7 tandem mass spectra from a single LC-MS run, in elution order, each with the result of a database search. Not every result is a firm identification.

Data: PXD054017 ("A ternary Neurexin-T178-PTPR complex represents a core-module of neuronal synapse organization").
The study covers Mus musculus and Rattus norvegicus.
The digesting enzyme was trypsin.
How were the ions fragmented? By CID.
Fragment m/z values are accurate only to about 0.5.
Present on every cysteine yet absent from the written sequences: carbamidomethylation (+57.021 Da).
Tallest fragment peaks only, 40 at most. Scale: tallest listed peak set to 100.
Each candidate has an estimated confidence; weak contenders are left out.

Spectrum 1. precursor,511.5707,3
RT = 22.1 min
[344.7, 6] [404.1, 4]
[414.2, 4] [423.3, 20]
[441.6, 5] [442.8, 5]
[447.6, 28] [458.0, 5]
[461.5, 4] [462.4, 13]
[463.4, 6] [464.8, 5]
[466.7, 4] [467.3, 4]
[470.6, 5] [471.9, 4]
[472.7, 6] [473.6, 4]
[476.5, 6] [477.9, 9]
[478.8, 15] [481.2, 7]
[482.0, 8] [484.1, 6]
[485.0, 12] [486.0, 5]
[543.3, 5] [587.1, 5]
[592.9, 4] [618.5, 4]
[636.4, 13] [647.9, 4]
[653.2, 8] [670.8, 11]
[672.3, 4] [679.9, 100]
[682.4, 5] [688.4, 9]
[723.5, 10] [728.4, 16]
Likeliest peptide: SSSSVHLM(ox)PQSNN(deam)K
Probability: 40%
Other contenders: SSSSVHLM(ox)PQ(deam)SNNK 30%; SSSSVHLM(ox)PQSN(deam)NK 25%
Fragment annotation (first sequence):
[344.7, 6] [unassigned] [404.1, 4] [unassigned]
[414.2, 4] [unassigned] [423.3, 20] [b8^2+]
[441.6, 5] [unassigned] [442.8, 5] [unassigned]
[447.6, 28] [unassigned] [458.0, 5] [unassigned]
[461.5, 4] [unassigned] [462.4, 13] [unassigned]
[463.4, 6] [unassigned] [464.8, 5] [unassigned]
[466.7, 4] [unassigned] [467.3, 4] [unassigned]
[470.6, 5] [unassigned] [471.9, 4] [unassigned]
[472.7, 6] [unassigned] [473.6, 4] [unassigned]
[476.5, 6] [unassigned] [477.9, 9] [unassigned]
[478.8, 15] [unassigned] [481.2, 7] [unassigned]
[482.0, 8] [unassigned] [484.1, 6] [unassigned]
[485.0, 12] [unassigned] [486.0, 5] [unassigned]
[543.3, 5] [unassigned] [587.1, 5] [unassigned]
[592.9, 4] [unassigned] [618.5, 4] [unassigned]
[636.4, 13] [y11^2+ or b12^2+] [647.9, 4] [unassigned]
[653.2, 8] [unassigned] [670.8, 11] [y12-H2O^2+]
[672.3, 4] [unassigned] [679.9, 100] [y12^2+]
[682.4, 5] [unassigned] [688.4, 9] [y6]
[723.5, 10] [y13^2+] [728.4, 16] [unassigned]

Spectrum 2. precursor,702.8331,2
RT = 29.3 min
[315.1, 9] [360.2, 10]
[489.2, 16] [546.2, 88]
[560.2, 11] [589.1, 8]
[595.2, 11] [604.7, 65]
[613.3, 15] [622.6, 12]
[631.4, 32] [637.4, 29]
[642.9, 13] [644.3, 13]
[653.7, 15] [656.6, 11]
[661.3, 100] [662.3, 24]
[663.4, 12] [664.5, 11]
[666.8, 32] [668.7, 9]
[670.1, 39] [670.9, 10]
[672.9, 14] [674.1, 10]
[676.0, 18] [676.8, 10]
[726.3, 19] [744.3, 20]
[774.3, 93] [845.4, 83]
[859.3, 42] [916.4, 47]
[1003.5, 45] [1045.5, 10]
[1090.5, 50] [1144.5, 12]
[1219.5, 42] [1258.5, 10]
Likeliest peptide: GQESSAALN(deam)GEVNK
Probability: 99%
PTMs: deamidation on N9
Molecular formula: C56H93N17O25
Explained intensity: 68%
Backbone bonds with an ion: 11 of 13
Order taken from the database: G1-Q2, G10-E11
Fragment annotation:
[315.1, 9] [b3] [360.2, 10] [y3]
[489.2, 16] [b5 or y4] [546.2, 88] [y5]
[560.2, 11] [b6] [589.1, 8] [unassigned]
[595.2, 11] [unassigned] [604.7, 65] [unassigned]
[613.3, 15] [b7-H2O] [622.6, 12] [unassigned]
[631.4, 32] [unassigned] [637.4, 29] [unassigned]
[642.9, 13] [unassigned] [644.3, 13] [y6-NH3]
[653.7, 15] [unassigned] [656.6, 11] [unassigned]
[661.3, 100] [y6] [662.3, 24] [y6 isotope]
[663.4, 12] [unassigned] [664.5, 11] [unassigned]
[666.8, 32] [unassigned] [668.7, 9] [unassigned]
[670.1, 39] [unassigned] [670.9, 10] [unassigned]
[672.9, 14] [unassigned] [674.1, 10] [unassigned]
[676.0, 18] [unassigned] [676.8, 10] [unassigned]
[726.3, 19] [b8-H2O] [744.3, 20] [b8]
[774.3, 93] [y7] [845.4, 83] [y8]
[859.3, 42] [b9] [916.4, 47] [y9]
[1003.5, 45] [y10] [1045.5, 10] [b11]
[1090.5, 50] [y11] [1144.5, 12] [b12]
[1219.5, 42] [y12] [1258.5, 10] [b13]

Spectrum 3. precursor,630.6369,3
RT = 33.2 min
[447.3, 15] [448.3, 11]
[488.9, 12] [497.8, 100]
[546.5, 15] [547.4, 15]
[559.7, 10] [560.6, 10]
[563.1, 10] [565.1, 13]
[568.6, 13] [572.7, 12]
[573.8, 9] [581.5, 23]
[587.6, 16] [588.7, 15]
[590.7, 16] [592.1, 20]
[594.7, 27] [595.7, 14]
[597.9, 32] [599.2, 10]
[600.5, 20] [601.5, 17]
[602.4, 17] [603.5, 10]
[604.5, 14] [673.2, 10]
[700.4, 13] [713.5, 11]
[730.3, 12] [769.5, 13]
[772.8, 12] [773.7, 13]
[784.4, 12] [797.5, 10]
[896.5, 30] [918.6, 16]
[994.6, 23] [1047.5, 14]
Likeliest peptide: QTSNPN(deam)GPVPQYQTTTR
Probability: 65%
Fragment annotation:
[447.3, 15] [unassigned] [448.3, 11] [unassigned]
[488.9, 12] [unassigned] [497.8, 100] [y8^2+]
[546.5, 15] [unassigned] [547.4, 15] [y9^2+]
[559.7, 10] [unassigned] [560.6, 10] [unassigned]
[563.1, 10] [unassigned] [565.1, 13] [unassigned]
[568.6, 13] [unassigned] [572.7, 12] [unassigned]
[573.8, 9] [unassigned] [581.5, 23] [unassigned]
[587.6, 16] [unassigned] [588.7, 15] [unassigned]
[590.7, 16] [unassigned] [592.1, 20] [unassigned]
[594.7, 27] [unassigned] [595.7, 14] [unassigned]
[597.9, 32] [unassigned] [599.2, 10] [unassigned]
[600.5, 20] [unassigned] [601.5, 17] [unassigned]
[602.4, 17] [unassigned] [603.5, 10] [unassigned]
[604.5, 14] [unassigned] [673.2, 10] [unassigned]
[700.4, 13] [b7] [713.5, 11] [unassigned]
[730.3, 12] [y13^2+] [769.5, 13] [y6]
[772.8, 12] [unassigned] [773.7, 13] [unassigned]
[784.4, 12] [unassigned] [797.5, 10] [b8]
[896.5, 30] [b9] [918.6, 16] [unassigned]
[994.6, 23] [y8] [1047.5, 14] [unassigned]

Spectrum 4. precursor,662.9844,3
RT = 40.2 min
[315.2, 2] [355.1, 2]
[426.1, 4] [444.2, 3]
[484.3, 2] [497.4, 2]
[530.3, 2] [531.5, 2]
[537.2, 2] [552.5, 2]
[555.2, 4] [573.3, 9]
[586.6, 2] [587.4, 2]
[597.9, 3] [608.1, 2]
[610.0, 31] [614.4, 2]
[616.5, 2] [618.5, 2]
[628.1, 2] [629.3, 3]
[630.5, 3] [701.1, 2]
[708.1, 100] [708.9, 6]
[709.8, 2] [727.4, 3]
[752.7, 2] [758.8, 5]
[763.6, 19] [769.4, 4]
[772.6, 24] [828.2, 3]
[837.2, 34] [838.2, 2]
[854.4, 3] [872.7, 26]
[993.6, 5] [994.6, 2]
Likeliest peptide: GGEAEEPVPKPYS(fo)QDLSR
Probability: 25%
Other contenders: GGEAEEPVPKPYSQDLS(fo)R 15%
Fragment annotation (first sequence):
[315.2, 2] [unassigned] [355.1, 2] [unassigned]
[426.1, 4] [b5-H2O] [444.2, 3] [b5]
[484.3, 2] [unassigned] [497.4, 2] [y8^2+]
[530.3, 2] [unassigned] [531.5, 2] [unassigned]
[537.2, 2] [unassigned] [552.5, 2] [unassigned]
[555.2, 4] [b6-H2O] [573.3, 9] [b6]
[586.6, 2] [unassigned] [587.4, 2] [unassigned]
[597.9, 3] [unassigned] [608.1, 2] [unassigned]
[610.0, 31] [y10^2+] [614.4, 2] [unassigned]
[616.5, 2] [unassigned] [618.5, 2] [unassigned]
[628.1, 2] [b12^2+] [629.3, 3] [unassigned]
[630.5, 3] [unassigned] [701.1, 2] [unassigned]
[708.1, 100] [y12^2+] [708.9, 6] [unassigned]
[709.8, 2] [unassigned] [727.4, 3] [unassigned]
[752.7, 2] [unassigned] [758.8, 5] [unassigned]
[763.6, 19] [y13-H2O^2+] [769.4, 4] [b8]
[772.6, 24] [y13^2+] [828.2, 3] [unassigned]
[837.2, 34] [y14^2+] [838.2, 2] [unassigned]
[854.4, 3] [unassigned] [872.7, 26] [y15^2+]
[993.6, 5] [y8] [994.6, 2] [unassigned]

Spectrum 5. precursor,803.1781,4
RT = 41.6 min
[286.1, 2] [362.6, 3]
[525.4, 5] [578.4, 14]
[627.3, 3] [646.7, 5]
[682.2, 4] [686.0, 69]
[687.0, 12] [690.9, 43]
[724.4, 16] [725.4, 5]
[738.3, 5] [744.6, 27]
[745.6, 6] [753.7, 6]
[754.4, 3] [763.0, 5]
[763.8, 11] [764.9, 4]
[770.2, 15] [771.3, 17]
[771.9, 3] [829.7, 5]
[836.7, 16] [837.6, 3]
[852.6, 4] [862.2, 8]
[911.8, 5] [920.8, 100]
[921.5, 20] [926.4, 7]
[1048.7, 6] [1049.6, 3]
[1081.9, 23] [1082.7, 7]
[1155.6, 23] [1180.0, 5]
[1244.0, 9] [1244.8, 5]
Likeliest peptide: RAN(deam)SVQAARPAPAPVPSPAPPQPVQPGPPGGSR
Probability: 50%
Other contenders: RANSVQ(deam)AARPAPAPVPSPAPPQPVQPGPPGGSR 15%; R(cit)ANSVQAARPAPAPVPSPAPPQPVQPGPPGGSR 5%; RANSVQAAR(cit)PAPAPVPSPAPPQPVQPGPPGGSR 5%
Fragment annotation (first sequence):
[286.1, 2] [unassigned] [362.6, 3] [y8^2+]
[525.4, 5] [unassigned] [578.4, 14] [unassigned]
[627.3, 3] [y7] [646.7, 5] [unassigned]
[682.2, 4] [unassigned] [686.0, 69] [y14^2+]
[687.0, 12] [unassigned] [690.9, 43] [unassigned]
[724.4, 16] [y8] [725.4, 5] [y8 isotope]
[738.3, 5] [unassigned] [744.6, 27] [b15^2+]
[745.6, 6] [unassigned] [753.7, 6] [unassigned]
[754.4, 3] [unassigned] [763.0, 5] [unassigned]
[763.8, 11] [unassigned] [764.9, 4] [unassigned]
[770.2, 15] [y16^2+] [771.3, 17] [unassigned]
[771.9, 3] [unassigned] [829.7, 5] [unassigned]
[836.7, 16] [b17^2+] [837.6, 3] [unassigned]
[852.6, 4] [y9] [862.2, 8] [y18^2+]
[911.8, 5] [unassigned] [920.8, 100] [b19^2+]
[921.5, 20] [unassigned] [926.4, 7] [unassigned]
[1048.7, 6] [y11] [1049.6, 3] [y11 isotope]
[1081.9, 23] [b22^2+] [1082.7, 7] [unassigned]
[1155.6, 23] [unassigned] [1180.0, 5] [b24^2+]
[1244.0, 9] [b25^2+] [1244.8, 5] [unassigned]

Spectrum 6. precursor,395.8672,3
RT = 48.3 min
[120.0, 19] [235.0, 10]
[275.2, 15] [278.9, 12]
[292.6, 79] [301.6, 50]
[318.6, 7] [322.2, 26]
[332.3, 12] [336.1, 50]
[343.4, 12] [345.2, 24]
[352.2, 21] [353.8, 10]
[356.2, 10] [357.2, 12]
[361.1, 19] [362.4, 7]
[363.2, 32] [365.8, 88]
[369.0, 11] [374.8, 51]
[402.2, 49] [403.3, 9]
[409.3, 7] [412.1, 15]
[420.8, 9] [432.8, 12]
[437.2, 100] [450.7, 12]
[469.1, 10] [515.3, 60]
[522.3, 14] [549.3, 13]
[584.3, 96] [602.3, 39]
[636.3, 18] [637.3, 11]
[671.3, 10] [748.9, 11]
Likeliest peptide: KTGS(fo)ISFDFR
Probability: 30%
Other contenders: K(fo)TGSISFDFR 20%; KT(fo)GSISFDFR 15%; (fo)-KTGSISFDFR 15%
Fragment annotation (first sequence):
[120.0, 19] [Imm-F] [235.0, 10] [unassigned]
[275.2, 15] [unassigned] [278.9, 12] [unassigned]
[292.6, 79] [y4^2+ or b6-H2O^2+] [301.6, 50] [b6^2+]
[318.6, 7] [unassigned] [322.2, 26] [y2]
[332.3, 12] [unassigned] [336.1, 50] [y5^2+]
[343.4, 12] [unassigned] [345.2, 24] [unassigned]
[352.2, 21] [unassigned] [353.8, 10] [unassigned]
[356.2, 10] [unassigned] [357.2, 12] [unassigned]
[361.1, 19] [unassigned] [362.4, 7] [unassigned]
[363.2, 32] [unassigned] [365.8, 88] [unassigned]
[369.0, 11] [unassigned] [374.8, 51] [unassigned]
[402.2, 49] [b4] [403.3, 9] [b4 isotope]
[409.3, 7] [unassigned] [412.1, 15] [unassigned]
[420.8, 9] [unassigned] [432.8, 12] [b8^2+]
[437.2, 100] [y3] [450.7, 12] [y7^2+]
[469.1, 10] [unassigned] [515.3, 60] [b5]
[522.3, 14] [unassigned] [549.3, 13] [unassigned]
[584.3, 96] [y4] [602.3, 39] [b6]
[636.3, 18] [unassigned] [637.3, 11] [unassigned]
[671.3, 10] [y5] [748.9, 11] [unassigned]

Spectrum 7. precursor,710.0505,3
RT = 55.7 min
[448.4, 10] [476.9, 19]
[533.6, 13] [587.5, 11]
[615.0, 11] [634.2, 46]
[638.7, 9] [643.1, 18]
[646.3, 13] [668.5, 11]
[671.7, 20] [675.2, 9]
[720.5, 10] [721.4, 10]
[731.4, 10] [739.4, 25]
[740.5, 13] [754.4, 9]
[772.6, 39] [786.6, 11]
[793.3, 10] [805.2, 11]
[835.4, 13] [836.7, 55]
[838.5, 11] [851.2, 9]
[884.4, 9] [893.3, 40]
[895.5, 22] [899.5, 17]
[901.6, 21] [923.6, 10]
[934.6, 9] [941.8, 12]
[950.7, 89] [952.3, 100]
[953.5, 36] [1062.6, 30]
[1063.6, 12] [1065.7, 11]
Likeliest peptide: NLDLKSDLYIGGVAKETYK at M+1
Probability: 99%
PTMs: none
Molecular formula: C96H155N23O31
Explained intensity: 75%
Backbone bonds with an ion: 11 of 18
Order taken from the database: N1-L2, S6-L8, K15-K19
Fragment annotation:
[448.4, 10] [unassigned] [476.9, 19] [y9^2+]
[533.6, 13] [y10^2+] [587.5, 11] [unassigned]
[615.0, 11] [y11^2+] [634.2, 46] [y17^3+]
[638.7, 9] [unassigned] [643.1, 18] [unassigned]
[646.3, 13] [unassigned] [668.5, 11] [y5]
[671.7, 20] [y12^2+ or y18^3+] [675.2, 9] [unassigned]
[720.5, 10] [unassigned] [721.4, 10] [y6-H2O or b14-H2O^2+]
[731.4, 10] [unassigned] [739.4, 25] [y6]
[740.5, 13] [y6 isotope] [754.4, 9] [unassigned]
[772.6, 39] [y14^2+] [786.6, 11] [unassigned]
[793.3, 10] [unassigned] [805.2, 11] [unassigned]
[835.4, 13] [unassigned] [836.7, 55] [y15^2+]
[838.5, 11] [y7] [851.2, 9] [unassigned]
[884.4, 9] [unassigned] [893.3, 40] [y16^2+]
[895.5, 22] [y8] [899.5, 17] [b8]
[901.6, 21] [unassigned] [923.6, 10] [unassigned]
[934.6, 9] [unassigned] [941.8, 12] [unassigned]
[950.7, 89] [y17^2+] [952.3, 100] [y9]
[953.5, 36] [y9 isotope] [1062.6, 30] [b9]
[1063.6, 12] [b9 isotope] [1065.7, 11] [y10]